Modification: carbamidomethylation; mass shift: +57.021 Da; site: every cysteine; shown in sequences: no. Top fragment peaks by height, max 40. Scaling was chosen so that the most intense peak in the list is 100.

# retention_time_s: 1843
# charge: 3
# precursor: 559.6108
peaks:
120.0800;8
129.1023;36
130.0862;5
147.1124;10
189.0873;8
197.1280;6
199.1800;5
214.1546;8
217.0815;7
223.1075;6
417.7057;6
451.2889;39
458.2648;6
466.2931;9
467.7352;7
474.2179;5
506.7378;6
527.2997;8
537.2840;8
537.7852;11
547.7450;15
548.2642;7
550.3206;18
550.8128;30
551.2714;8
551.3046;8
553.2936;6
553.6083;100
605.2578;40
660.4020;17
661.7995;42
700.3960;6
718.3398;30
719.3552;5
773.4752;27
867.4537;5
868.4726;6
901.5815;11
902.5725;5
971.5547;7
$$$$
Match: QLLLDCTCDVRQR
Confidence: very likely, 90%
Mods: only the fixed ones; Elemental formula: C67H117N23O23S2; Calculated monoisotopic mass: 1675.8134 Da; Intensity explained: 46%; Bond coverage: 4 of 12; Precursor neutral mass: 1675.811 Da; Order not fixed by the main ion series: Q1-L2, C6-R13
Marked peaks:
mz,ion
214.1546,a2
451.2889,b4-NH3
547.7450,y8++
553.6083,prec-H2O+++
605.2578,y9++
661.7995,y10++
718.3398,y11++

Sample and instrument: Sample details: run type: standard. Fragmentation was carried out by HCD. The peptides are synthetic standards.